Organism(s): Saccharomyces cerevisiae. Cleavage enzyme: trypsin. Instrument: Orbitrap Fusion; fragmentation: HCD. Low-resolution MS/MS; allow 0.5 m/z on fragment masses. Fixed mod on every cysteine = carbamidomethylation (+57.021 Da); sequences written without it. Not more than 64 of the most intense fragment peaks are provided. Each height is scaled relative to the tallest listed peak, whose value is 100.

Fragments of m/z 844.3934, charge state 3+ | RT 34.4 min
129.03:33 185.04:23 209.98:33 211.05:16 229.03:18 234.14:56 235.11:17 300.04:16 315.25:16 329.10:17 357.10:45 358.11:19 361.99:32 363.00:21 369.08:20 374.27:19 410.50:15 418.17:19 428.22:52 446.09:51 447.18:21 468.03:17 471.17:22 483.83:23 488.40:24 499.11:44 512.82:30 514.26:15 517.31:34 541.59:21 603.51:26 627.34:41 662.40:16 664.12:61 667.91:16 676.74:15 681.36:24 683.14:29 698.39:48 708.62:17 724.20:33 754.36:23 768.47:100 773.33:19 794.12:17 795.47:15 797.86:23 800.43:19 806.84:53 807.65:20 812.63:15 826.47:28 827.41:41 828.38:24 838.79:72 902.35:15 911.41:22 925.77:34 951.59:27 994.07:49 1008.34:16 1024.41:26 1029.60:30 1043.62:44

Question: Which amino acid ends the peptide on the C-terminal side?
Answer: Lysine, i.e. K.

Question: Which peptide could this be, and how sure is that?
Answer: IDGSTAHEDRIQAIDDYNAPDSK - confident

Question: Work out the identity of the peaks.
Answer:
129.03  y1-H2O
229.03  b2
234.14  y2
446.09  y4
447.18  y4 isotope
512.82  y9^2+
517.31  y5
662.40  b12^2+
754.36  b14^2+
768.47  y21^3+
806.84  y22^3+
838.79  p-H2O^3+
925.77  y16^2+
994.07  y17^2+
1008.34  b18^2+
1024.41  y9
1029.60  y18^2+
1043.62  b19^2+

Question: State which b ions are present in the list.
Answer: b2, b12, b14, b18 and b19.